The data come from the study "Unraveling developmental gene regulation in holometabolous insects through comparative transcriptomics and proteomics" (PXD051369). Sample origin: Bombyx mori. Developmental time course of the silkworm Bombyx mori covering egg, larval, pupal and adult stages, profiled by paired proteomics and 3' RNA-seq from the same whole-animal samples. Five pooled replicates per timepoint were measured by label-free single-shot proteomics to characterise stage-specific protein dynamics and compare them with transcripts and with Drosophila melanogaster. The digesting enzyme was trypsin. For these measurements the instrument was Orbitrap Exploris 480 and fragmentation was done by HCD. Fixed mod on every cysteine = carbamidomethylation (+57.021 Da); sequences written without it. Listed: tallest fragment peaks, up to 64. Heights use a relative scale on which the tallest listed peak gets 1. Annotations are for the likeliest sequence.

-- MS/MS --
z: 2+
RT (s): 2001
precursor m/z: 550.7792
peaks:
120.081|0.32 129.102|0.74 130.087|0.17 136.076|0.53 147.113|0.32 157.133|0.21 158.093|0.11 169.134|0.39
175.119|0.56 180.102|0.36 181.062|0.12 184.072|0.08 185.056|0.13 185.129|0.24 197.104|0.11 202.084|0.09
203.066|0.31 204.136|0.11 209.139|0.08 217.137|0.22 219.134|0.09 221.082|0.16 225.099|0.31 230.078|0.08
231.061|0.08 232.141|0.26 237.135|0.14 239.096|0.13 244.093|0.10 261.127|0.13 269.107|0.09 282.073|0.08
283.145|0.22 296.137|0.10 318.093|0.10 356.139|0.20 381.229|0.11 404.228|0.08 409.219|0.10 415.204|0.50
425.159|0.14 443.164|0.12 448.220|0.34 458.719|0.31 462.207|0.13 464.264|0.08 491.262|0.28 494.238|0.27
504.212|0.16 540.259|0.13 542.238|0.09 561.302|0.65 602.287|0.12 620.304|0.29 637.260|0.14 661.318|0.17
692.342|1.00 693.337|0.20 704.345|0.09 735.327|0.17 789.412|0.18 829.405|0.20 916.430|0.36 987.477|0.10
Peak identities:
y1 +R 175.12
y2 +G 232.14
y4 +SE 448.22
y5 +I 561.30
y6 +M 692.34
y7 +H 829.41
y7^2 415.20
y8 +S 916.43
y8^2 458.72
y9 +A 987.48
y9^2 494.24
b2 +IA 185.13
b4 +SH 409.22
b5 +M 540.26
y1-17 158.09
a2 157.13
a4 381.23
int(ASH) 296.14
int(SHM) 356.14
Proposed sequence: IASHMISEGR - 0.99
Molecular formula: C45H77N15O15S | Calculated monoisotopic mass: 1099.5444 Da | Precursor error: -0.5 ppm | Source protein: COP9 signalosome complex subunit 4 (A0A8R2R4I3) | Neutral mass: 1099.544 Da